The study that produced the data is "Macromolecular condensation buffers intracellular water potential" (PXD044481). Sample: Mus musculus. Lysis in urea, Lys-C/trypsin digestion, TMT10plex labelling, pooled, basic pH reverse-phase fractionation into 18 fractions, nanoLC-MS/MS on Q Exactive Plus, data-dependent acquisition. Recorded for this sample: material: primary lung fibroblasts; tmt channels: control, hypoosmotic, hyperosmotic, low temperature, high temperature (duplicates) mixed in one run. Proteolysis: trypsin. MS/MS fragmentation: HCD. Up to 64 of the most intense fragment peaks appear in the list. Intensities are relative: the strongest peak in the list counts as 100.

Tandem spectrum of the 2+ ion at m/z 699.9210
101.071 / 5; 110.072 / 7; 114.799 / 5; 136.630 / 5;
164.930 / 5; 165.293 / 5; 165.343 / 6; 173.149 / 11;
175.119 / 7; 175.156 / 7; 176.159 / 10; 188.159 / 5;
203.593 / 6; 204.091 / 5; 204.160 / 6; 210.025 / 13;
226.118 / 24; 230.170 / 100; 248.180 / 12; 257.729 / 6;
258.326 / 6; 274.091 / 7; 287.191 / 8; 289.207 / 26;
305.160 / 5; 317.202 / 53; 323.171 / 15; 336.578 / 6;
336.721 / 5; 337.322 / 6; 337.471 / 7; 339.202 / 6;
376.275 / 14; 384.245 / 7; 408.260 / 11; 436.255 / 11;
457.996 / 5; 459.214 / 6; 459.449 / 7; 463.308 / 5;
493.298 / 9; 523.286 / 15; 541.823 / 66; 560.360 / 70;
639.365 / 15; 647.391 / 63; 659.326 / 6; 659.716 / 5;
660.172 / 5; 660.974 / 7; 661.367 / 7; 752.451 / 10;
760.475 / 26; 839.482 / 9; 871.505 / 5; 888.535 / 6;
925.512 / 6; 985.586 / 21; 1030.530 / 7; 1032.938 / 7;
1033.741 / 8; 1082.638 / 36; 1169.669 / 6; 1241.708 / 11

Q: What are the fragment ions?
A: 376.275 -> y1; 463.308 -> y2; 560.360 -> y3; 647.391 -> y4; 760.475 -> y5; 888.535 -> y6; 985.586 -> y7; 493.298 -> y7++; 1082.638 -> y8; 541.823 -> y8++; 317.202 -> b1; 639.365 -> b4; 752.451 -> b5; 839.482 -> b6; 871.505 -> y6-NH3; 436.255 -> y6-NH3++; 289.207 -> a1; 226.118 -> PQ internal; 323.171 -> PPQ internal; 339.202 -> PQI internal; 523.286 -> PPQIS internal; 101.071 -> imm(Q); 230.170 -> intact tag

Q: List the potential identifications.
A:
1) [TMT6plex]-SPPQISPSK[TMT6plex] - 99%

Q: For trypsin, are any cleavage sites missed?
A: Missed cleavages: none.